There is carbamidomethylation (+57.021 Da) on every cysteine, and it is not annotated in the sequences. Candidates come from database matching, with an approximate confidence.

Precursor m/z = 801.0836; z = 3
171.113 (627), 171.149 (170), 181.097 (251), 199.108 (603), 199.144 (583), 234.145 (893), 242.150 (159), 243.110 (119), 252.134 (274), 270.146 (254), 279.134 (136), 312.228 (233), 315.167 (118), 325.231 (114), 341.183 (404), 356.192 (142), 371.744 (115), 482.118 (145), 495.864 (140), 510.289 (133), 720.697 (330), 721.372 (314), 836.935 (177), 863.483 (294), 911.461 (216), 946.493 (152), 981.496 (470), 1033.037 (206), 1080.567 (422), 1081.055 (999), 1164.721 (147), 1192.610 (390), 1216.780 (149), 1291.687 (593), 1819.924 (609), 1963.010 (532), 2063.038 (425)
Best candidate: AGIPTAAFATFSDAQKAKDYISK (0.90)
Modifications: none; Theoretical neutral mass: 2400.2325 Da; Intensity explained: 37%; Bonds covered: 7 of 22; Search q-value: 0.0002; Protein match: Phosphoribosylamine--glycine ligase (purD, A0A060HHQ0); Observed mass: 2400.229 Da; Order not fixed by the main ion series: A1-I3, A9-D19, Y20-I21, S22-K23
Annotated peaks: y_2 = 234.145, y_16 = 1819.924, y_18^2+ = 981.496, y_19 = 2063.038, y_20^2+ = 1080.567, PTAA internal = 341.183, PTA-H2O internal = 252.134, PTA internal = 270.146, y_15^2+ = 836.935, b_3 = 242.150, b_19^2+ = 946.493, y_4 = 510.289, AKD internal = 315.167

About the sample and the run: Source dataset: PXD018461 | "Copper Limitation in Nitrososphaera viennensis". Organism(s): Nitrososphaera viennensis EN76. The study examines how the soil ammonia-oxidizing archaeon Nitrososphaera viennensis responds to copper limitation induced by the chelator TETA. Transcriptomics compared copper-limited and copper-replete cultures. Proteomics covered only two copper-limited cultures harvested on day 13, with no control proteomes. Conditions of this sample: strain: EN76; material: cells; treatment: copper limitation (TETA chelator); time: 13 days; extract: TRIzol protein extract. Protein digestion was performed with trypsin. Analysis was carried out on Q Exactive Plus. Note that fragments of known charge are reported as if singly charged.